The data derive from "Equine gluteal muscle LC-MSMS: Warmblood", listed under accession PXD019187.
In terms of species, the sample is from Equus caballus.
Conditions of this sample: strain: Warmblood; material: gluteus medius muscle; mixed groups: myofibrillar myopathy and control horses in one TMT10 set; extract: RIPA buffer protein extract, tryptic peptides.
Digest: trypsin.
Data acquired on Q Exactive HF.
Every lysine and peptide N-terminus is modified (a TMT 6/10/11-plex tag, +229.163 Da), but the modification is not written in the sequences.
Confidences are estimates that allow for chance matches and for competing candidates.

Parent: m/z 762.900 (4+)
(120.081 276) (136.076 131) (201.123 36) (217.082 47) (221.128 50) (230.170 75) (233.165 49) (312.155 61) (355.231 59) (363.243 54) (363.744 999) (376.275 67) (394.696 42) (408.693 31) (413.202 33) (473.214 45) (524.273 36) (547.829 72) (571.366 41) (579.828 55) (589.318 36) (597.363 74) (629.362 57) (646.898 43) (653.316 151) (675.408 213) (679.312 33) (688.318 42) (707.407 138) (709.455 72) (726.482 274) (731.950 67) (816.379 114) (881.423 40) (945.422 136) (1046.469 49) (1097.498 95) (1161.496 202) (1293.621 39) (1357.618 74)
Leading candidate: FM[Oxidation]EYETDLTFIGVVGM[Oxidation]LDPPRK - very high
Mods: oxidation on M2 and oxidation on M16 | Chemical formula: C133[13C]8H220N28[15N]2O40S2 | Matched intensity: 84% | Bonds covered: 11 of 21 | Species: Equus caballus | Neutral mass: 3047.571 Da
Annotation: immonium F 120.08; immonium Y 136.08; int. TD 217.08; tag ion 230.17; y4-NH3^2 355.23; y4^2 363.74; y1 376.28; b2 524.27; y8-CH4SO^2 547.83; y8^2 579.83; b3-CH4SO 589.32; y9-CH4SO^2 597.36; y9^2 629.36; b3 653.32; y11-CH4SO^2 675.41; y11^2 707.41; y4-NH3 709.46; y4 726.48; b4 816.38; b5-CH4SO 881.42; b5 945.42; b6 1046.47; b7-CH4SO 1097.50; b7 1161.50; b9-H2O 1357.62